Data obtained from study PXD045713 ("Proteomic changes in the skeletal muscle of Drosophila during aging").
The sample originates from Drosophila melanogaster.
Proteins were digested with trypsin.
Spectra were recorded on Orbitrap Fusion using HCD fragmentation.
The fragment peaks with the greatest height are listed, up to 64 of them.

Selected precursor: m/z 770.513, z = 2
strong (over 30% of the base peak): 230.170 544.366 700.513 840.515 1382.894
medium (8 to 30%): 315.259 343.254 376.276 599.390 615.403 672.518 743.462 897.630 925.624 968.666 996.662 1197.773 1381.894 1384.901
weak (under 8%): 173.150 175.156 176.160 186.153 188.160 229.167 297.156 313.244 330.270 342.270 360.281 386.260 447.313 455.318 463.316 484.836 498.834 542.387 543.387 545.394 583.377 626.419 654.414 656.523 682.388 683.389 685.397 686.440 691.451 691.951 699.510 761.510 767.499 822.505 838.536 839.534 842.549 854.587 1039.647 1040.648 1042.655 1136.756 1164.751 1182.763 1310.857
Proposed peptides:
#1 (+229.16)-IK(+229.16)PGAAPAK(+229.16) (confidence 0.99)
Calculated monoisotopic mass: 1539.0117 Da; Protein's organism: Drosophila melanogaster; Stretches of unproven order: none
Identified fragments:
| m/z | ion |
|---|---|
| 376.28 | y1 |
| 447.31 | y2 |
| 544.37 | y3 |
| 615.40 | y4 |
| 686.44 | y5 |
| 743.46 | y6 |
| 840.52 | y7 |
| 1197.77 | y8 |
| 599.39 | y8^2 |
| 343.25 | b1 |
| 700.51 | b2 |
| 854.59 | b4 |
| 925.62 | b5 |
| 463.32 | b5^2 |
| 996.66 | b6 |
| 498.83 | b6^2 |
| 1164.75 | b8 |
| 315.26 | a1 |
| 672.52 | a2 |
| 897.63 | a5 |
| 968.67 | a6 |
| 1136.76 | a8 |
| 761.51 | parent-18^2 |
| 297.16 | int. PGAA |
| 455.32 | int. K(+229.16)P |
| 583.38 | int. K(+229.16)PGA |
| 230.17 | cleaved tag |